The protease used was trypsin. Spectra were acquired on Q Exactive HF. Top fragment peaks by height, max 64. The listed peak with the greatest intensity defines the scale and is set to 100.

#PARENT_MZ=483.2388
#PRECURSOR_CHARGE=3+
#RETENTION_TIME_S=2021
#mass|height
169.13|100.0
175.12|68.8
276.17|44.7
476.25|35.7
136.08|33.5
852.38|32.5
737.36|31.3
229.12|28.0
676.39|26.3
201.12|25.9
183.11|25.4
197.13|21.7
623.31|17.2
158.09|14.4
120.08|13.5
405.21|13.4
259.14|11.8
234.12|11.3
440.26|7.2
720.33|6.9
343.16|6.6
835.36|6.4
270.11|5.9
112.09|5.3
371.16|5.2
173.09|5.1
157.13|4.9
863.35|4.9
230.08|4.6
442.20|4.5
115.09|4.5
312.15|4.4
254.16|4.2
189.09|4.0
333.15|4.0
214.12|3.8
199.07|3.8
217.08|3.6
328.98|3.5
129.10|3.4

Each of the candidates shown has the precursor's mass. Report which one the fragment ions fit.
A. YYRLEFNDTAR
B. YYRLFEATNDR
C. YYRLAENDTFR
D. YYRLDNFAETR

Answer: D

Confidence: confident, 99%
Ions assigned:
m/z 175.12: y1+
m/z 276.17: y2+
m/z 405.21: y3+
m/z 476.25: y4+
m/z 623.31: y5+
m/z 737.36: y6+
m/z 852.38: y7+
m/z 158.09: y1-NH3+
m/z 259.14: y2-NH3+
m/z 720.33: y6-NH3+
m/z 835.36: y7-NH3+
m/z 201.12: internal LD-CO
m/z 229.12: internal LD
m/z 230.08: internal DN
m/z 333.15: internal NFA
m/z 343.16: internal LDN
m/z 112.09: Imm-R-NH3
m/z 120.08: Imm-F
m/z 136.08: Imm-Y